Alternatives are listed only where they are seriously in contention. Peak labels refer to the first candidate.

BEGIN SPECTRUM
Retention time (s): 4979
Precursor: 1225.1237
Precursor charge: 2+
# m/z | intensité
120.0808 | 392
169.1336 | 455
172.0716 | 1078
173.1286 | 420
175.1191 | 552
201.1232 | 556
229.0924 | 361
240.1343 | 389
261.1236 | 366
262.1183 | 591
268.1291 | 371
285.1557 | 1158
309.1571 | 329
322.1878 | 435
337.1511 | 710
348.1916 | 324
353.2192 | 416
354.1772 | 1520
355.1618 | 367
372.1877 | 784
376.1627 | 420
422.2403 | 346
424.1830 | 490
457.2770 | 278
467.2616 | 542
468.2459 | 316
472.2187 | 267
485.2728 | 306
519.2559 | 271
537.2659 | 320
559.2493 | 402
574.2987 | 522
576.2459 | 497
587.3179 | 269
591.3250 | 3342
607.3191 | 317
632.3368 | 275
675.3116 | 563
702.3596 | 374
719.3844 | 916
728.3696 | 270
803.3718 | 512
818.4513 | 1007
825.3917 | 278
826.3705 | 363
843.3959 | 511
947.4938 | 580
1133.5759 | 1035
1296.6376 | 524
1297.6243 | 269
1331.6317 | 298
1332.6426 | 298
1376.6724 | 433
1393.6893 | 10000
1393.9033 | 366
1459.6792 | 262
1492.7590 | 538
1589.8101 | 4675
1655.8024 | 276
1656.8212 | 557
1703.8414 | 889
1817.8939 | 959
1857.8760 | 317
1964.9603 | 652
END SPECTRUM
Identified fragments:
  175.1191 y1
  322.1878 y2
  591.3250 y5
  719.3844 y6
  818.4513 y7
  947.4938 y8
  1133.5759 y9
  1296.6376 y10
  1393.6893 y11
  1492.7590 y12
  1589.8101 y13
  1703.8414 y14
  1817.8939 y15
  1964.9603 y16
  172.0716 b2
  285.1557 b3
  372.1877 b4
  485.2728 b5
  632.3368 b6
  574.2987 y5-17
  702.3596 y6-17
  1376.6724 y11-17
  268.1291 b3-17
  354.1772 b4-18
  355.1618 b4-17
  467.2616 b5-18
  468.2459 b5-17
  728.3696 b7-18
  843.3959 b8-17
  457.2770 a5
  173.1286 internal IS-28
  201.1232 internal IS
  229.0924 internal NN
  261.1236 internal PY
  262.1183 internal FN
  348.1916 internal SLF
  376.1627 internal FNN
  576.2459 internal PYWE
  675.3116 internal PYWEV
  803.3718 internal PYWEVQ
  120.0808 imm F
Candidate: NGISLFNNPVPYWEVQPATFR 99%
Chemical formula: C115H165N29O31 | Calculated monoisotopic mass: 2448.2226 Da | Error: +4.2 ppm | Share of listed intensity explained: 83% | Bonds covered: 17 of 20 | Protein match: Biglycan (BGN, P21810) | Location: 333-353 | Species: Homo sapiens | Observed mass: 2448.233 Da | Order taken from the database: N1-G2, P17-T19

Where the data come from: This sample is of Homo sapiens origin. Conditions of this sample: clinical group: histologically normal; time: adult; material: gallbladder; extract: basic reversed-phase peptide fractionation; method: basic reversed-phase fractionation, LTQ Orbitrap Elite; fraction: 08. Frag. method: HCD.